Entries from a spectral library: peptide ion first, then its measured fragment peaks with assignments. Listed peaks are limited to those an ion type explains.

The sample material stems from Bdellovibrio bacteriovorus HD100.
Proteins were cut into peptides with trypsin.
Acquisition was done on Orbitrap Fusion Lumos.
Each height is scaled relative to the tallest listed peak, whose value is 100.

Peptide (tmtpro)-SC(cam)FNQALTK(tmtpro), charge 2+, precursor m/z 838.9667
305.214 22 intact tag
364.252 10 a1
392.246 48 b1
451.319 96 y1
524.282 12 a2
552.279 34 b2
552.366 86 y2
665.450 71 y3
671.350 22 a3
699.344 24 b3
736.486 60 y4
813.389 55 b4
829.962 21 precursor-18(2+)
830.457 46 precursor-17(2+)
847.515 12 y5-17
864.544 18 y5
913.453 26 a5
941.444 90 b5
978.586 32 y6
984.486 18 a6
1012.481 100 b6
1097.573 12 a7
1108.543 8 b7-17
1125.555 83 b7
1208.606 10 b8-18
1226.612 44 b8
1285.688 27 y8
Estimated probability: 0.99

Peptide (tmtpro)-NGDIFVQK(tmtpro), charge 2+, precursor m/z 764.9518
305.214 19 intact tag
391.262 4 a1
419.257 17 b1
451.320 52 y1
476.280 7 b2
561.368 5 y2-18
562.351 9 y2-17
579.378 51 y2
591.305 100 b3
676.392 5 a4
678.446 32 y3
704.389 44 b4
755.946 13 precursor-18(2+)
756.440 15 precursor-17(2+)
823.464 12 a5
825.514 39 y4
851.457 74 b5
922.530 8 a6
933.505 3 b6-17
938.600 27 y5
950.525 58 b6
1053.623 5 y6
1078.583 31 b7
1110.651 15 y7
Estimated probability: 0.99